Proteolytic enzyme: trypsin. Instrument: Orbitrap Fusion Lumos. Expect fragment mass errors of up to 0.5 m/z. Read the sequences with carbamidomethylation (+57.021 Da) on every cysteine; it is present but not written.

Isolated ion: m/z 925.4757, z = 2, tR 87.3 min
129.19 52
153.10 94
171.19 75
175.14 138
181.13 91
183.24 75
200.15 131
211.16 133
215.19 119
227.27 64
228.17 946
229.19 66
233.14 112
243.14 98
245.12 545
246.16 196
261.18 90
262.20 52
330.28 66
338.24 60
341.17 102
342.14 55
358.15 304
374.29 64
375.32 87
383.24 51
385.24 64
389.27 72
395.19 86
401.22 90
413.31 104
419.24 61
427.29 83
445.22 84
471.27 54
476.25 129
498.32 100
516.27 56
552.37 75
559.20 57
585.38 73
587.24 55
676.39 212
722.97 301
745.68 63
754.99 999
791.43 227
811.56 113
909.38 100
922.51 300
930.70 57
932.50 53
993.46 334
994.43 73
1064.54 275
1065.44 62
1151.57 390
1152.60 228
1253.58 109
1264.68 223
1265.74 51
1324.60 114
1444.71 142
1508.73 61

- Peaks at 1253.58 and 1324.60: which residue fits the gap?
  The two peaks differ by 71.02; this matches alanine (A), residue mass 71.04.

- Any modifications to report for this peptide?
  None to report.

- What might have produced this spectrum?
  ELLGLATGADNGWYTLR (0.99)

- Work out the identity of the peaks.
  175.14 [y1], 215.19 [a2], 243.14 [b2], 338.24 [b3-H2O], 385.24 [a4], 389.27 [y3], 395.19 [b4-H2O], 413.31 [b4], 498.32 [a5], 552.37 [y4], 909.38 [y7], 1253.58 [y11], 1324.60 [y12], 1444.71 [b14-NH3]

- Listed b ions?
  b2 and b4.

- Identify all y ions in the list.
  y1, y3, y4, y7, y11 and y12.

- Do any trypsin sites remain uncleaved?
  No, none.